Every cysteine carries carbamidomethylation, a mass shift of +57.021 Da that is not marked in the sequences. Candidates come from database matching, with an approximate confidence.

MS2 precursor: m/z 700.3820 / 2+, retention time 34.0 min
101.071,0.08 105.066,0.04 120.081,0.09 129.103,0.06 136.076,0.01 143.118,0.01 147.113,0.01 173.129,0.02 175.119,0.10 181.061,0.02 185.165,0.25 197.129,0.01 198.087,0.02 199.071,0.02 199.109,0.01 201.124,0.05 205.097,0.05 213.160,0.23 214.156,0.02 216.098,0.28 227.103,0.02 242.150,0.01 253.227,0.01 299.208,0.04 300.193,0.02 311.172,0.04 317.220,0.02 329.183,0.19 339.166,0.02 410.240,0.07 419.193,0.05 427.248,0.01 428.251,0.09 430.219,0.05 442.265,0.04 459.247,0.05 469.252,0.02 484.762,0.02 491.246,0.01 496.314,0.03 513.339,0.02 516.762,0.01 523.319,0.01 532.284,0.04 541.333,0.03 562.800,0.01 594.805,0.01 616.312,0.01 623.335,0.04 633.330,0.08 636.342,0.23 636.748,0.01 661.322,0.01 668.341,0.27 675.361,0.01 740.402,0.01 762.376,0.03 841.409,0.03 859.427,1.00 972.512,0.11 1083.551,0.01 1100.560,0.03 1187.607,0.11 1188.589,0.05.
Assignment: VLSQLPETSQAAR
Certainty: 99%
Molecular formula: C59H102N18O21
Share of listed intensity explained: 71%
Cleavages seen: 8 of 12
Source protein: non-specific serine/threonine protein kinase (PANT1444_LOCUS1367, A0A7S0H6L7)
Position in protein: 78-90
Measured neutral mass: 1398.749 Da
Assigned peaks: y1 at 175.119, y5 at 532.284, y6 at 633.330, y7 at 762.376, y8 at 859.427, y8++ at 430.219, y9 at 972.512, y10 at 1100.560, y11 at 1187.607, b2 at 213.160, b3 at 300.193, b4 at 428.251, b5 at 541.333, y6-NH3 at 616.312, y8-H2O at 841.409, b4-H2O at 410.240, b5-H2O at 523.319, a2 at 185.165, a5 at 513.339, int LS-CO at 173.129, int SQ-H2O at 198.087, int PE-CO at 199.109, int LS at 201.124, int QL-CO at 214.156, int SQ at 216.098, int PE at 227.103, int QL at 242.150, int LSQ-H2O at 311.172, int LSQ at 329.183, int LSQL at 442.265, Q immonium at 101.071

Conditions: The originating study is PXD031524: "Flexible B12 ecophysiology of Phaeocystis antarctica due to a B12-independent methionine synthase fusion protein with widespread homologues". This one is from Phaeocystis antarctica. The sample was digested using trypsin. Mass spectrometer: Q Exactive.